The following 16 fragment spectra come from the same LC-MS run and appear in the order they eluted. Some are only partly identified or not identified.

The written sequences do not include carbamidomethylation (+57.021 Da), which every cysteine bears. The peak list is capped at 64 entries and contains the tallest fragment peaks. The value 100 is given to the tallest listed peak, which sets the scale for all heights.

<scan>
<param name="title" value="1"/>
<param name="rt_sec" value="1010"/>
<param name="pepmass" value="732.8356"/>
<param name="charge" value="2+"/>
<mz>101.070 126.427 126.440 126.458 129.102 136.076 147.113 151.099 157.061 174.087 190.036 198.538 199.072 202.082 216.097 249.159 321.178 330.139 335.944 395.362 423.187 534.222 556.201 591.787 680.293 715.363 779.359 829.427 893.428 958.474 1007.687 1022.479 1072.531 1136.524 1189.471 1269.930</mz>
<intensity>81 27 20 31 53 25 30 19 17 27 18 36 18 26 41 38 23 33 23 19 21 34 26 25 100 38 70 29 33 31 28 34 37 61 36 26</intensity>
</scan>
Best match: NSQNELVEQEM[Oxidation]K
Certainty: 0.99
Matched intensity: 44%; Protein's organism: Sordaria macrospora; Neutral mass: 1463.657 Da; Residues the ladder does not order: N1-S2, N4-L6, E8-Q9, E10-M11
Peaks accounted for: {"Imm-Q": 101.070, "y1-H2O": 129.102, "y1": 147.113, "a2": 174.087, "b2": 202.082, "b3": 330.139, "y3": 423.187, "y4-NH3": 534.222, "b5-NH3": 556.201, "y5": 680.293, "y6-CH4SO": 715.363, "y6": 779.359}

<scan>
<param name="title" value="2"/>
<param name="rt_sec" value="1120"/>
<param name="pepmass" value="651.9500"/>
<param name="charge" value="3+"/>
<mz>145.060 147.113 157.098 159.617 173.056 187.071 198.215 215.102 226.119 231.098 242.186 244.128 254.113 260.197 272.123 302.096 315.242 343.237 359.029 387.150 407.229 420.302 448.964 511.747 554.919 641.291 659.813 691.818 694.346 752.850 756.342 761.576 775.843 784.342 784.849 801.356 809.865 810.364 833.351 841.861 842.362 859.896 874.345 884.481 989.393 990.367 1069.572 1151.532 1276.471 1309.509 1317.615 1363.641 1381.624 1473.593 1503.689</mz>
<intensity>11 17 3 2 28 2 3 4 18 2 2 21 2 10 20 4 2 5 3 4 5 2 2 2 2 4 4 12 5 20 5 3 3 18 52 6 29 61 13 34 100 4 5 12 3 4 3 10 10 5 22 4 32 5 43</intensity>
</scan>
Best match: DGVDGETEEGRDTGEM[Oxidation]LK
Certainty: 0.99
Matched intensity: 44%; Protein's organism: Sordaria macrospora; Neutral mass: 1952.828 Da; Residues the ladder does not order: D1-G2, G5-E6, T7-E8, G10-D12, T13-E15
Peaks accounted for: {"a2": 145.060, "y1": 147.113, "b2": 173.056, "y2-H2O": 242.186, "a3": 244.128, "b3-H2O": 254.113, "y2": 260.197, "b3": 272.123, "int DGE": 302.096, "b4": 387.150, "y3": 407.229, "y9 2+": 511.747, "y6": 694.346, "y14-NH3 2+": 775.843, "y14 2+": 784.342, "y15-CH4SO 2+": 809.865, "y15-NH3 2+": 833.351, "y15 2+": 841.861, "y10": 1151.532, "y12": 1381.624, "y14-CH4SO": 1503.689}

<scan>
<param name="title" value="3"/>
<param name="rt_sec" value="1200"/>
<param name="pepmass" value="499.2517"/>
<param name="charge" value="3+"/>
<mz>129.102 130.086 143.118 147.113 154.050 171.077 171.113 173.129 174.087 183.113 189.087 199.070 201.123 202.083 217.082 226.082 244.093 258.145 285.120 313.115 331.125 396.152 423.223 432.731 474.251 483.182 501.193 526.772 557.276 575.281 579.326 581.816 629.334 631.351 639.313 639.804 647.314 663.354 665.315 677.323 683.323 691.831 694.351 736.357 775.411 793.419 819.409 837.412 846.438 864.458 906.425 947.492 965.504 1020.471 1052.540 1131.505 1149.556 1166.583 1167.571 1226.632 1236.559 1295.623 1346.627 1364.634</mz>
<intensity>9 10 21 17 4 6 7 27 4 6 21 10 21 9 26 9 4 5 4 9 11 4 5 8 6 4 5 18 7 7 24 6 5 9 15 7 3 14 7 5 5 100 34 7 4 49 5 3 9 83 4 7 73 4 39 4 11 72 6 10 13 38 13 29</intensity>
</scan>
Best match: ISENSTAVDRFEK
Certainty: 0.99
Matched intensity: 85%; Protein's organism: Sordaria macrospora; Neutral mass: 1494.733 Da; Residues the ladder does not order: F11-E12
Peaks accounted for: {"y1-H2O": 129.102, "y1-NH3": 130.086, "int AV-CO": 143.118, "y1": 147.113, "int ST-H2O": 171.077, "int AV": 171.113, "a2": 173.129, "int NS-CO": 174.087, "b2-H2O": 183.113, "int ST": 189.087, "int SE-H2O": 199.070, "b2": 201.123, "int NS": 202.083, "int SE": 217.082, "int EN-H2O": 226.082, "int EN": 244.093, "y2-H2O": 258.145, "int SEN-H2O": 313.115, "int SEN": 331.125, "y3": 423.223, "y7 2+": 432.731, "y8-H2O 2+": 474.251, "y9 2+": 526.772, "y10-NH3 2+": 575.281, "y4": 579.326, "y11-H2O 2+": 639.313, "y11-NH3 2+": 639.804, "y5-NH3": 677.323, "y12-NH3 2+": 683.323, "y12 2+": 691.831, "y5": 694.351, "y6-H2O": 775.411, "y6": 793.419, "y7": 864.458, "y8-H2O": 947.492, "y8": 965.504, "y9": 1052.540, "y10-NH3": 1149.556, "y10": 1166.583, "y11": 1295.623, "y12-H2O": 1364.634}

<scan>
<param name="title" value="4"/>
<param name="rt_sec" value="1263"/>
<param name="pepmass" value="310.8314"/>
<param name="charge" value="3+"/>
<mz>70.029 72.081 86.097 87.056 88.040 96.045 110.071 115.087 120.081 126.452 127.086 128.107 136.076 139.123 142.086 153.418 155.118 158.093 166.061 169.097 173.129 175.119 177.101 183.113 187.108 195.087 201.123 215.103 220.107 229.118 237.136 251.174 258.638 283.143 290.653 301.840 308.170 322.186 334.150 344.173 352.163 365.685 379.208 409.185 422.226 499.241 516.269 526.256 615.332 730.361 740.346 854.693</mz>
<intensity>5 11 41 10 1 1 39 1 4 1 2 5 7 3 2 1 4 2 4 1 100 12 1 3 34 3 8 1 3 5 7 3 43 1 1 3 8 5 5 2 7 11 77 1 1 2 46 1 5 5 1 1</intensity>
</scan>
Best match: SLDVHGFR
Certainty: 0.99
Matched intensity: 87%; Protein's organism: Sordaria macrospora; Neutral mass: 929.472 Da; Residues the ladder does not order: none
Peaks accounted for: {"Imm-V": 72.081, "Imm-L/I": 86.097, "Imm-D": 88.040, "Imm-H": 110.071, "Imm-F": 120.081, "y1-NH3": 158.093, "a2": 173.129, "y1": 175.119, "b2-H2O": 183.113, "int DV-CO": 187.108, "int HG": 195.087, "b2": 201.123, "int DV": 215.103, "int LD": 229.118, "int VH": 237.136, "y4 2+": 258.638, "y5 2+": 308.170, "y2": 322.186, "int DVH": 352.163, "y6 2+": 365.685, "y3": 379.208, "int DVHG": 409.185, "y7 2+": 422.226, "y4-NH3": 499.241, "y4": 516.269, "y5": 615.332, "y6": 730.361}

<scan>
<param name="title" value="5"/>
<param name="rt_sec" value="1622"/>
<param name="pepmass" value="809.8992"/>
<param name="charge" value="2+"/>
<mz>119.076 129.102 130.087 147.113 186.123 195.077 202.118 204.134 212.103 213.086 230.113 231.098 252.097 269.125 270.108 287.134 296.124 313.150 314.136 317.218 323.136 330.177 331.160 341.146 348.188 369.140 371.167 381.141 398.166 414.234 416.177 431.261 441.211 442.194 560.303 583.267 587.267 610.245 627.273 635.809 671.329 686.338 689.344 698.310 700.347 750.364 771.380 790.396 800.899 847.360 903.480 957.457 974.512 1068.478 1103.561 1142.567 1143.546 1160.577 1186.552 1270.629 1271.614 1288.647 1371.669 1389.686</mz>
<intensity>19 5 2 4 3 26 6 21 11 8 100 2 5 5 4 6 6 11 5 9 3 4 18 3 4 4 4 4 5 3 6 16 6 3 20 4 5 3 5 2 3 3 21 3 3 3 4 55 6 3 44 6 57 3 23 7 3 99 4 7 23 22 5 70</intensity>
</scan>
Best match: TQTQGEALTEENLGK
Certainty: 0.99
Matched intensity: 85%; Protein's organism: Sordaria macrospora; Neutral mass: 1617.784 Da; Residues the ladder does not order: T1-Q2
Peaks accounted for: {"y1-H2O": 129.102, "y1-NH3": 130.087, "y1": 147.113, "y2-H2O": 186.123, "a2": 202.118, "y2": 204.134, "b2-H2O": 212.103, "b2-NH3": 213.086, "b2": 230.113, "int TE": 231.098, "int TQG-H2O": 269.125, "int TQG": 287.134, "b3-H2O": 313.150, "b3-NH3": 314.136, "y3": 317.218, "b3": 331.160, "y4-NH3": 414.234, "int TQGE": 416.177, "y4": 431.261, "b4-H2O": 441.211, "b4-NH3": 442.194, "y5": 560.303, "b6-H2O": 627.273, "y12-H2O 2+": 635.809, "y6-H2O": 671.329, "y13-H2O 2+": 686.338, "y6": 689.344, "b7-H2O": 698.310, "y14-H2O 2+": 750.364, "y7": 790.396, "prec-H2O 2+": 800.899, "y8": 903.480, "y9": 974.512, "y10": 1103.561, "y11-H2O": 1142.567, "y11-NH3": 1143.546, "y11": 1160.577, "y12-H2O": 1270.629, "y12-NH3": 1271.614, "y12": 1288.647, "y13-H2O": 1371.669, "y13": 1389.686}

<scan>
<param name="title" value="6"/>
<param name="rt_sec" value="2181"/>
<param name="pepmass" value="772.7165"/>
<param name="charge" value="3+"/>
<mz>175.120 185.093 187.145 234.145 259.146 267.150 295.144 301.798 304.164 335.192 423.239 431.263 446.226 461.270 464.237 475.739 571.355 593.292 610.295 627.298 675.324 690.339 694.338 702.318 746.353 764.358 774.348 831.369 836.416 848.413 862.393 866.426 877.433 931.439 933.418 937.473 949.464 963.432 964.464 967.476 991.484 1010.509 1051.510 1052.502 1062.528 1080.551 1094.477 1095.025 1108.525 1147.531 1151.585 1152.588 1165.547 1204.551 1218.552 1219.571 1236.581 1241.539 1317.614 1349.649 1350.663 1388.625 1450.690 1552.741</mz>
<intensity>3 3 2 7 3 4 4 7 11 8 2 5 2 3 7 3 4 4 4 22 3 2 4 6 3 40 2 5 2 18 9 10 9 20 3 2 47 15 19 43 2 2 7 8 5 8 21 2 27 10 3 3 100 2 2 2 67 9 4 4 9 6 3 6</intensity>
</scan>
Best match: KSTFETATTLAGGSSLHYETSK
Certainty: 0.99
Matched intensity: 72%; Protein's organism: Sordaria macrospora; Neutral mass: 2315.128 Da; Residues the ladder does not order: K1-E5, A7-T8, S21-K22
Peaks accounted for: {"y2": 234.145, "y3": 335.192, "y4-H2O": 446.226, "y4": 464.237, "b5": 593.292, "y12-NH3 2+": 610.295, "y5": 627.298, "b6": 694.338, "y6-H2O": 746.353, "y6": 764.358, "b17-H2O 2+": 836.416, "b8-H2O": 848.413, "b8": 866.426, "y7": 877.433, "b9-H2O": 949.464, "y8": 964.464, "b9": 967.476, "b19 2+": 991.484, "y9": 1051.510, "b10-H2O": 1062.528, "b10": 1080.551, "y10": 1108.525, "y11-H2O": 1147.531, "b11": 1151.585, "b11 iso1": 1152.588, "y11": 1165.547, "y12-H2O": 1218.552, "y12-NH3": 1219.571, "y12": 1236.581, "y13": 1349.649, "y14": 1450.690}

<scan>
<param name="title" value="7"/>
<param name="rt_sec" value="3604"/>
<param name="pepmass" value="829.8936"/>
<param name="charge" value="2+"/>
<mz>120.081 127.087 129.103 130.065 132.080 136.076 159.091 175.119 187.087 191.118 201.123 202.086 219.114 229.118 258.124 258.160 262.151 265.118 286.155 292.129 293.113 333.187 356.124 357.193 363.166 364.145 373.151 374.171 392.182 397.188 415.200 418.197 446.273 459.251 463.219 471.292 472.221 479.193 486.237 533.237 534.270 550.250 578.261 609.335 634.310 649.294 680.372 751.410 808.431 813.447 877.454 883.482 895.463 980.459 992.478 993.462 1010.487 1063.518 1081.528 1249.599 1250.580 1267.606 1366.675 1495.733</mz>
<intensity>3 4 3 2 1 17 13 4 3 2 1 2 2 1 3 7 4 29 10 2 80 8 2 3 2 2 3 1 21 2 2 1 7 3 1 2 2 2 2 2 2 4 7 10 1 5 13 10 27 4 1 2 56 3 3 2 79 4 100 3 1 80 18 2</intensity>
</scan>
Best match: YEVWADSGAAYLASR
Certainty: 0.99
Matched intensity: 92%; Protein's organism: Sordaria macrospora; Neutral mass: 1657.773 Da; Residues the ladder does not order: Y1-E2
Peaks accounted for: {"Imm-Y": 136.076, "Imm-W": 159.091, "y1": 175.119, "int EV-CO": 201.123, "int EV": 229.118, "int WA": 258.124, "int VW-CO": 258.160, "y2": 262.151, "a2": 265.118, "int VW": 286.155, "b2": 293.113, "y3": 333.187, "int VWA": 357.193, "int GAAY": 363.166, "int WAD": 373.151, "b3-H2O": 374.171, "b3": 392.182, "int EVW-H2O": 397.188, "int EVW": 415.200, "y4": 446.273, "int VWAD": 472.221, "int EVWA": 486.237, "b4": 578.261, "y5": 609.335, "y12 2+": 634.310, "b5": 649.294, "y6": 680.372, "y7": 751.410, "y8": 808.431, "y9-H2O": 877.454, "y9": 895.463, "y10-H2O": 992.478, "y10-NH3": 993.462, "y10": 1010.487, "y11-H2O": 1063.518, "y11": 1081.528, "y12-H2O": 1249.599, "y12-NH3": 1250.580, "y12": 1267.606, "y13": 1366.675}

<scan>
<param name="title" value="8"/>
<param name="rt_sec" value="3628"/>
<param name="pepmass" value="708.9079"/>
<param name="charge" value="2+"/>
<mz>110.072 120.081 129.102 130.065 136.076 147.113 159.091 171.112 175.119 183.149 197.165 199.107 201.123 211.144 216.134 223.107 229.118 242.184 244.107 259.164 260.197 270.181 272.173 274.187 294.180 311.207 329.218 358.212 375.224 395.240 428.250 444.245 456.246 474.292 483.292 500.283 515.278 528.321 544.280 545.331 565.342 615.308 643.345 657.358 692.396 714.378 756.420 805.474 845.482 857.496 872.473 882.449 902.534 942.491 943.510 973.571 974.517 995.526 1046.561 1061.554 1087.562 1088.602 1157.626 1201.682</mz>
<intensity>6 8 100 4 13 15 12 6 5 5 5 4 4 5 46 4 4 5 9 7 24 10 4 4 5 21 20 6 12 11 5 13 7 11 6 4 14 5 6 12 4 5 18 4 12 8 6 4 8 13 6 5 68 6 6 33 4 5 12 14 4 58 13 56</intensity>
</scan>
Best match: SKLDAPLFAVDLK
Certainty: 0.99
Matched intensity: 72%; Protein's organism: Sordaria macrospora; Neutral mass: 1415.801 Da; Residues the ladder does not order: S1-K2
Peaks accounted for: {"Imm-F": 120.081, "y1-H2O": 129.102, "y1": 147.113, "int AV": 171.112, "int PL-CO": 183.149, "b2-NH3": 199.107, "int LD-CO": 201.123, "int PL": 211.144, "b2": 216.134, "int LD": 229.118, "y2-H2O": 242.184, "y2": 260.197, "b3-H2O": 311.207, "b3": 329.218, "int PLF": 358.212, "y3": 375.224, "int KLDA": 428.250, "b4": 444.245, "y4": 474.292, "b5": 515.278, "int PLFAV": 528.321, "y5": 545.331, "int PLFAVD": 643.345, "y6": 692.396, "y7": 805.474, "y8": 902.534, "y9": 973.571, "y10": 1088.602, "b11": 1157.626, "y11": 1201.682}

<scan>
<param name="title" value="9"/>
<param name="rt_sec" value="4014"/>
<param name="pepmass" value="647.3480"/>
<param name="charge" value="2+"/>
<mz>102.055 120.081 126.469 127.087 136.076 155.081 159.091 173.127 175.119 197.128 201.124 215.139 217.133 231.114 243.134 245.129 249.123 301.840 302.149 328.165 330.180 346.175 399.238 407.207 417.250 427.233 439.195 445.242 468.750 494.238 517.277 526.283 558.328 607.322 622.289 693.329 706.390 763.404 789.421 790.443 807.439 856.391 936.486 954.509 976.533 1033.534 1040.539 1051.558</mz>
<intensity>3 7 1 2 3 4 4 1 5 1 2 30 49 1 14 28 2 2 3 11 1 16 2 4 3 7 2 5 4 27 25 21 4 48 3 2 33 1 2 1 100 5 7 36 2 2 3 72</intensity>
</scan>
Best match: LEPFTVISTMR
Certainty: 0.99
Matched intensity: 90%; Protein's organism: Sordaria macrospora; Neutral mass: 1292.681 Da; Residues the ladder does not order: L1-E2, T9-M10
Peaks accounted for: {"Imm-E": 102.055, "Imm-F": 120.081, "int TV-CO": 173.127, "y1": 175.119, "int TV": 201.124, "a2": 215.139, "int PF-CO": 217.133, "int FT-H2O": 231.114, "b2": 243.134, "int PF": 245.129, "int FT": 249.123, "int PFT-H2O": 328.165, "int PFT": 346.175, "y3": 407.207, "int PFTV": 445.242, "y8-H2O 2+": 468.750, "y4": 494.238, "y9-H2O 2+": 517.277, "y9 2+": 526.283, "int PFTVI": 558.328, "y5": 607.322, "y6": 706.390, "y7-H2O": 789.421, "y7": 807.439, "y8": 954.509, "y9": 1051.558}

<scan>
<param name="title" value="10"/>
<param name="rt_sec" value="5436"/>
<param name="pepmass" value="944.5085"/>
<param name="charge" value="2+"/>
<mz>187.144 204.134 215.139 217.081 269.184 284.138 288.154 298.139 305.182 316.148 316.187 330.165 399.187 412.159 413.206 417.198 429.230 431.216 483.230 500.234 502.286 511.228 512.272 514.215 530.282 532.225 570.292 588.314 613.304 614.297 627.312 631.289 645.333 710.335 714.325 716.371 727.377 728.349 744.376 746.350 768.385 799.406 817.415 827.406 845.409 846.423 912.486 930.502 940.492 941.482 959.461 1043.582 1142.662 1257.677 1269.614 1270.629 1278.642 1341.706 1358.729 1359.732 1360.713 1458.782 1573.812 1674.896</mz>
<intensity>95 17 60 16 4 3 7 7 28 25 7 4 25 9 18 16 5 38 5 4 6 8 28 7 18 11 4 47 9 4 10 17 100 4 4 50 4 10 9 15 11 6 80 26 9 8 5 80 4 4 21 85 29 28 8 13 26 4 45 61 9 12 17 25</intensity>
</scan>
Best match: TITDVTDVILTAGPWTGK
Certainty: 0.99
Matched intensity: 78%; Protein's organism: Sordaria macrospora; Neutral mass: 1887.002 Da; Residues the ladder does not order: T1-I2, P14-W15, G17-K18
Peaks accounted for: {"a2": 187.144, "y2": 204.134, "b2": 215.139, "int TD": 217.081, "int PW": 284.138, "y3-NH3": 288.154, "int TDV-H2O": 298.139, "y3": 305.182, "int TDV": 316.148, "b3": 316.187, "int ITD": 330.165, "b4-H2O": 413.206, "int TDVT": 417.198, "b4": 431.216, "a5": 502.286, "b5-H2O": 512.272, "b5": 530.282, "y5": 588.314, "y6": 645.333, "y7": 716.371, "b7-H2O": 728.349, "b7": 746.350, "y8-H2O": 799.406, "y8": 817.415, "b8-H2O": 827.406, "y9-H2O": 912.486, "y9": 930.502, "b9-H2O": 940.492, "y10": 1043.582, "y11": 1142.662, "y12": 1257.677, "y13-NH3": 1341.706, "y13": 1358.729, "y13 iso1": 1359.732}

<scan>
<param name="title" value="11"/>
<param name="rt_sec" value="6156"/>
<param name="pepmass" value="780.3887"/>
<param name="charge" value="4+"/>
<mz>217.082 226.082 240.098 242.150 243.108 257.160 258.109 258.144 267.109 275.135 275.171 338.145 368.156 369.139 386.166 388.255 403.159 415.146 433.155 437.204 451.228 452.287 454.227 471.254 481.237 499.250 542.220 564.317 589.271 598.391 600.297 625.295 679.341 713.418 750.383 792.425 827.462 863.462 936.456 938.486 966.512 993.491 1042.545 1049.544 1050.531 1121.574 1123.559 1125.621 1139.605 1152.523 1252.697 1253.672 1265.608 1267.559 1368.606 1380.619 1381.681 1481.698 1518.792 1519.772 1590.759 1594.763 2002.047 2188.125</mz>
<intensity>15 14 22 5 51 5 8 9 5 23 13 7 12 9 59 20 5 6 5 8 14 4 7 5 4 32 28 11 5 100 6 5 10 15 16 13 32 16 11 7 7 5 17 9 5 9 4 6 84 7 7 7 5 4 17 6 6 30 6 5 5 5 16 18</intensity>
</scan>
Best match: [Acetyl]-TNQITDSEWADILAHELPSQNDPILQK
Certainty: 0.99
Matched intensity: 69%; Protein's organism: Sordaria macrospora; Neutral mass: 3117.526 Da; Residues the ladder does not order: T1-N2, D6-E8, A10-A14, H15-E16, S19-Q20, P23-I24, Q26-K27
Peaks accounted for: {"int TD": 217.082, "b2-H2O": 240.098, "int QI": 242.150, "int NQ": 243.108, "y2-H2O": 257.160, "b2": 258.109, "y2-NH3": 258.144, "int HE": 267.109, "y2": 275.171, "int AHE": 338.145, "b3-H2O": 368.156, "b3-NH3": 369.139, "b3": 386.166, "y3": 388.255, "int SEW": 403.159, "int TDSE": 433.155, "int LAHE": 451.228, "int PILQ": 452.287, "a4": 471.254, "b4-H2O": 481.237, "b4": 499.250, "int PSQND": 542.220, "y5": 598.391, "b5": 600.297, "y6": 713.418, "y7": 827.462, "y8-NH3": 938.486, "y9": 1042.545, "y10": 1139.605, "y11": 1252.697, "y13": 1518.792, "y18": 2002.047, "y19": 2188.125}

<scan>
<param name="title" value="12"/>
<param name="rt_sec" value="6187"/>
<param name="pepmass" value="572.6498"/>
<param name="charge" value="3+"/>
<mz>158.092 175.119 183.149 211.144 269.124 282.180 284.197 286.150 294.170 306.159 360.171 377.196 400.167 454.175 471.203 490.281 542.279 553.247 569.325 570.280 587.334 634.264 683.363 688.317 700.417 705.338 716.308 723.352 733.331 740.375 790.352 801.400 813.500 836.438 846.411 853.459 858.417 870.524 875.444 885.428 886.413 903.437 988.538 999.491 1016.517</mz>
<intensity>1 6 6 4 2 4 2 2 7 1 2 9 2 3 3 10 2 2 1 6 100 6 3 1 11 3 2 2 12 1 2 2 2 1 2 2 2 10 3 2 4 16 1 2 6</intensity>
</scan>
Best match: YPNGMAVLGLLPLAMR
Certainty: 0.99
Matched intensity: 88%; Protein's organism: Sordaria macrospora; Neutral mass: 1714.928 Da; Residues the ladder does not order: Y1-A6
Peaks accounted for: {"y1-NH3": 158.092, "y1": 175.119, "int LP-CO": 183.149, "int LP": 211.144, "int PNG": 269.124, "int PLA": 282.180, "int AVL": 284.197, "y5 2+": 294.170, "y2": 306.159, "y3-NH3": 360.171, "y3": 377.196, "int PNGM": 400.167, "int PNGMA": 471.203, "y4": 490.281, "y5": 587.334, "b6": 634.264, "y6": 700.417, "a7": 705.338, "b7-NH3": 716.308, "b7": 733.331, "y7": 813.500, "b8": 846.411, "y8": 870.524, "a9": 875.444, "b9-H2O": 885.428, "b9-NH3": 886.413, "b9": 903.437, "b10-NH3": 999.491, "b10": 1016.517}

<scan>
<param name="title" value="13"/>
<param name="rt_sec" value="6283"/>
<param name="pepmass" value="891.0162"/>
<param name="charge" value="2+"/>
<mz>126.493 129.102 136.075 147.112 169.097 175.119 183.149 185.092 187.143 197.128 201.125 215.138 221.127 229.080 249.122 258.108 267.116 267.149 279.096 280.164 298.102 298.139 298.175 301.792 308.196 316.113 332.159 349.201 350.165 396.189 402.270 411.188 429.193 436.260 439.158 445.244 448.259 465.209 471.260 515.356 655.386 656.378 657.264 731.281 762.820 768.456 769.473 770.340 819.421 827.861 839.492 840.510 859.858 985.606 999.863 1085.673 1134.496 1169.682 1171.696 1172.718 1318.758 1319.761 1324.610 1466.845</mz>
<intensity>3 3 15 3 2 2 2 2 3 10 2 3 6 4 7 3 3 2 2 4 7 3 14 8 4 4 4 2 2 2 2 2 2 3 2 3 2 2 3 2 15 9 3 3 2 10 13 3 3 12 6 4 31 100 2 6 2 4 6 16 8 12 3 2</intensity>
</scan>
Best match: ITTFFSVPPIYLAIAK
Certainty: 0.90
Matched intensity: 46%; Protein's organism: Sordaria macrospora; Neutral mass: 1780.018 Da; Residues the ladder does not order: I1-T2, T3-F4, S6-V7, P8-Y11, A13-A15
Peaks accounted for: {"y1-H2O": 129.102, "Imm-Y": 136.075, "y1": 147.112, "a2": 187.143, "b2-H2O": 197.128, "y2-NH3": 201.125, "b2": 215.138, "b3-H2O": 298.175, "int PPI": 308.196, "int TFF": 396.189, "y4": 402.270, "y8-NH3 2+": 436.260, "b4-H2O": 445.244, "int PPIY": 471.260, "y5": 515.356, "y9": 985.606, "y11": 1171.696, "y12": 1318.758, "y12 iso1": 1319.761}

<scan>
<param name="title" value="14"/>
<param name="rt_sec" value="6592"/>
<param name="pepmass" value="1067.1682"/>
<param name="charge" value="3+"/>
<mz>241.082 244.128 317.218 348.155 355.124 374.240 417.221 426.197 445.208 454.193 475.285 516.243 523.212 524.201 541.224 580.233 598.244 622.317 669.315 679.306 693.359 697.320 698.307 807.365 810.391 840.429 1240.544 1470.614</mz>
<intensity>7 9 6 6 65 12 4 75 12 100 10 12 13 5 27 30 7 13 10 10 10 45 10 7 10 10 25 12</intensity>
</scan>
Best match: [Gln->pyro-Glu]-QENVSGVLLPAFEAYQTEGNNDFAM[Oxidation]TGLGK
Certainty: 0.90
Matched intensity: 94%; Protein's organism: Sordaria macrospora; Neutral mass: 3198.483 Da; Residues the ladder does not order: Q1-E2, L9-E18, G19-D22, L28-K30
Peaks accounted for: {"b2": 241.082, "int VSG": 244.128, "y3": 317.218, "int AFE": 348.155, "b3": 355.124, "y4": 374.240, "a4": 426.197, "int PAFE": 445.208, "b4": 454.193, "y5": 475.285, "int PAFEA": 516.243, "b5-H2O": 523.212, "b5-NH3": 524.201, "b5": 541.224, "b6-H2O": 580.233, "b6": 598.244, "y6": 622.317, "a7": 669.315, "b7-H2O": 679.306, "y7": 693.359, "b7": 697.320, "b8": 810.391, "y8": 840.429, "y12": 1240.544}

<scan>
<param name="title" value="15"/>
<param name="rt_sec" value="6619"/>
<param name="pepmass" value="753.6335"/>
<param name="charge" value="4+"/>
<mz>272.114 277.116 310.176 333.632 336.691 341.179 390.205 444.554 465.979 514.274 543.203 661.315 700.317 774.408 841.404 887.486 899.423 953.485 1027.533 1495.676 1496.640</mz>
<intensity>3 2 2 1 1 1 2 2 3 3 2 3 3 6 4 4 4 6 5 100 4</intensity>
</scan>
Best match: DGVFELLIASAVTSIPSEGGDIGKDTEYK
Certainty: 0.60
Neutral mass: 3010.505 Da
Peaks accounted for: {"int FE": 277.116, "y2": 310.176, "int PSEGGD": 543.203, "b6": 661.315, "b7": 774.408, "b8": 887.486, "y8": 953.485, "b10-H2O": 1027.533, "y14": 1495.676}

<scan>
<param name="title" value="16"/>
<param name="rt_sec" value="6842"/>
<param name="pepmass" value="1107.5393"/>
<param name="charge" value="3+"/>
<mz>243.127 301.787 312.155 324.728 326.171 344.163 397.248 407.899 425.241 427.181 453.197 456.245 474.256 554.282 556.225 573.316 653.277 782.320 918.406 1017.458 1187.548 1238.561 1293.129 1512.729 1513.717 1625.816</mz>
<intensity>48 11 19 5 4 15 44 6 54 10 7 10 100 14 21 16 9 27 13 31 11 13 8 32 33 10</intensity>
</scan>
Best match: QSILEPEPEAEEPVM[Oxidation]LPLDAVVDDDVPTEK
Certainty: 0.60
Neutral mass: 3319.596 Da
Peaks accounted for: {"b3-NH3": 312.155, "int EPV": 326.171, "int PVM[Oxidation]": 344.163, "b4-NH3": 425.241, "int EPEA": 427.181, "int EPEP": 453.197, "y4-H2O": 456.245, "y4": 474.256, "b5-NH3": 554.282, "y5": 573.316, "int PEPEAE": 653.277, "y8": 918.406, "y9": 1017.458, "y11": 1187.548, "y14": 1512.729, "y15": 1625.816}

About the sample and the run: Source species: Sordaria macrospora. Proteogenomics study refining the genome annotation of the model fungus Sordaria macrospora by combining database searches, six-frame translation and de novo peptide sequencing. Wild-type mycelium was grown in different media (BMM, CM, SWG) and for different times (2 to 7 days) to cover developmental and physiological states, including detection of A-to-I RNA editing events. Conditions of this sample: strain: R19027 (wild type); genotype: wild type; genome: PRJNA391581; material: mycelium; time: 7 days; medium: BMM liquid medium; method: trypsin digestion, pH 8. Cleavage enzyme: trypsin.